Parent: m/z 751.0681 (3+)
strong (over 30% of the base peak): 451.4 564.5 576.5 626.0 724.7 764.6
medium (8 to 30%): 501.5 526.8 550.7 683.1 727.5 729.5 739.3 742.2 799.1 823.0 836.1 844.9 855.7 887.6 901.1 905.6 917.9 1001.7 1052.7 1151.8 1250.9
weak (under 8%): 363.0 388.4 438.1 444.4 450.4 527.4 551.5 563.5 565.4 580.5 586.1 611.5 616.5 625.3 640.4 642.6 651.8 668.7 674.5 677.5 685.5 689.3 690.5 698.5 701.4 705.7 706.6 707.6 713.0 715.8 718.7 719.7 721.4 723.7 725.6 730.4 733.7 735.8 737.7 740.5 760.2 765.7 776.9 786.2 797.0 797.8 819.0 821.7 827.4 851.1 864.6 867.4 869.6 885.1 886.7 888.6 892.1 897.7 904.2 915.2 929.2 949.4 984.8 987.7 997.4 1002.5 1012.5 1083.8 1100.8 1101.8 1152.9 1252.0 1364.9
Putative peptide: (tmtpro)-IQDDEFVVNYC(cam)LK(tmtpro)
Probability correct: 99%
Mods: a TMTpro tag on the N-terminus, carbamidomethylation on C11 and a TMTpro tag on K13 | Elemental formula: C89[13C]14H161N19[15N]4O30S | Theoretical neutral mass: 2250.1852 Da | Precursor error: -1.2 ppm | Explained intensity: 58% | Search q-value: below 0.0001 | Protein: Kinetochore-associated protein 1 (KNTC1, P50748) | Residues: 465-477 | Protein's organism: Homo sapiens | Precursor neutral mass: 2250.182 Da
Assignments: [(451.4, "y1"), (501.5, "y5++"), (526.8, "b6++"), (550.7, "y6++"), (564.5, "y2"), (565.4, "y2 iso1"), (576.5, "b7++"), (626.0, "b8++"), (683.1, "b9++"), (706.6, "y3-H2O"), (724.7, "y3"), (725.6, "y3 iso1"), (729.5, "y9-H2O++"), (764.6, "b10++"), (844.9, "b11++ or y11-H2O++"), (887.6, "y4"), (901.1, "b12++"), (905.6, "b5"), (917.9, "y12++"), (1001.7, "y5"), (1002.5, "y5 iso1"), (1052.7, "b6"), (1100.8, "y6"), (1101.8, "y6 iso1"), (1151.8, "b7"), (1152.9, "b7 iso1"), (1250.9, "b8"), (1252.0, "b8 iso1")]

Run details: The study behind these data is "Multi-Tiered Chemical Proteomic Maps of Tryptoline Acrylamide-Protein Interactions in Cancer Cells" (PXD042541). Sample species: Homo sapiens. Enzymatic digestion was performed using trypsin. The fragmentation method was CID. Low-resolution MS/MS; allow 0.5 m/z on fragment masses.